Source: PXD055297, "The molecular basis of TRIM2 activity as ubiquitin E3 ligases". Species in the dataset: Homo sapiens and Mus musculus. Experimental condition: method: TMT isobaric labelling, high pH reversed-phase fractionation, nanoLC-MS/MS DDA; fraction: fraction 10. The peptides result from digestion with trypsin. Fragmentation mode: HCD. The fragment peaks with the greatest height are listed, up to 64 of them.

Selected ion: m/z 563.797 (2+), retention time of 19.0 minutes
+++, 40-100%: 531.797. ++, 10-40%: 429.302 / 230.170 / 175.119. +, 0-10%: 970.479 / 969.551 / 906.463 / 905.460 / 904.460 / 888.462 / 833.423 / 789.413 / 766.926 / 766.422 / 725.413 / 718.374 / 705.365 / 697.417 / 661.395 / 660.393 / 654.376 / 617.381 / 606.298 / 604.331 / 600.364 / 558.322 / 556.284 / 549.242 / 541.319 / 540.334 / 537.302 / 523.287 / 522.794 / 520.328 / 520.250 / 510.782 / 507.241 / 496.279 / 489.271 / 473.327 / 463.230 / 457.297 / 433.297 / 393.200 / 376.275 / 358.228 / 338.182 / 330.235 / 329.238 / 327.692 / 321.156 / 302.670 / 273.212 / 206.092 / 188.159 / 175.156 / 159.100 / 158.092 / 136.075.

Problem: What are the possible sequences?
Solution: (tmt)-QVM(ox)NAYR
Probability correct: 0.99

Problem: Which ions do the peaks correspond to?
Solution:
y1 175.119
y2 338.182
b1 358.228
b2 457.297
b3 604.331
b4 718.374
b5 789.413
y1-17 158.092
y2-17 321.156
y5-64 606.298
y6-64 705.365
b3-64 540.334
b4-64 654.376
b5-64 725.413
a1 330.235
a2 429.302
parent-64^2+ 531.797
immonium Y 136.075
intact tag 230.170

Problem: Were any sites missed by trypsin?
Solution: No, none.

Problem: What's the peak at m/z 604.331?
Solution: m/z 604.331: b3, the first 3 residues (QVM), charge 1+.

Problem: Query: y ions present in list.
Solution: y1 and y2.